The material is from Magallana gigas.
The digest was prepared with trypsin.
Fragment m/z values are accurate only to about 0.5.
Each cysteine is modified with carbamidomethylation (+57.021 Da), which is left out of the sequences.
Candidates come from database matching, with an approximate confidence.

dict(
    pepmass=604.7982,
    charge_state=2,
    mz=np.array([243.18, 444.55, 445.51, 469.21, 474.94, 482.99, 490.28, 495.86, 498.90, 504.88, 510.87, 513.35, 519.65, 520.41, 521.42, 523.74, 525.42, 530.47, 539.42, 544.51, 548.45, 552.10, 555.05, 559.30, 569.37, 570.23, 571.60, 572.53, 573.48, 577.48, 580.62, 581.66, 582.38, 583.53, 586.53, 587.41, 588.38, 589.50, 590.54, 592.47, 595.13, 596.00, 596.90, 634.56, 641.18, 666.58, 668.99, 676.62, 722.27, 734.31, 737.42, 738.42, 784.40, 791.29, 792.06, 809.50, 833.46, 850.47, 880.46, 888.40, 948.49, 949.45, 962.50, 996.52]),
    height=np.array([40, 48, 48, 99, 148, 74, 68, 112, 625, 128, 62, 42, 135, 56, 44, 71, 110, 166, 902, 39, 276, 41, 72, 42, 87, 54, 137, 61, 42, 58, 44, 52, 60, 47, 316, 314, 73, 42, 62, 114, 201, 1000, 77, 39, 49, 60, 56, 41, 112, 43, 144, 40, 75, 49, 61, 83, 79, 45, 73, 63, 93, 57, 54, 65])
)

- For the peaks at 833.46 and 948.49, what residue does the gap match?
  A gap of 115.03 fits aspartate (D), residue mass 115.03.

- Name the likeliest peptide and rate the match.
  {"IGSTLHSHDEL": "99%"}

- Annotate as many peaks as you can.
  243.18 y2-H2O, 474.94 b9²⁺, 513.35 y4, 519.65 y9²⁺, 539.42 b10²⁺ or y10-H2O²⁺, 548.45 y10²⁺, 582.38 y5-H2O, 596.00 precursor-H2O²⁺, 737.42 y6, 738.42 y6 iso1, 833.46 b8, 850.47 y7, 948.49 b9, 949.45 b9 iso1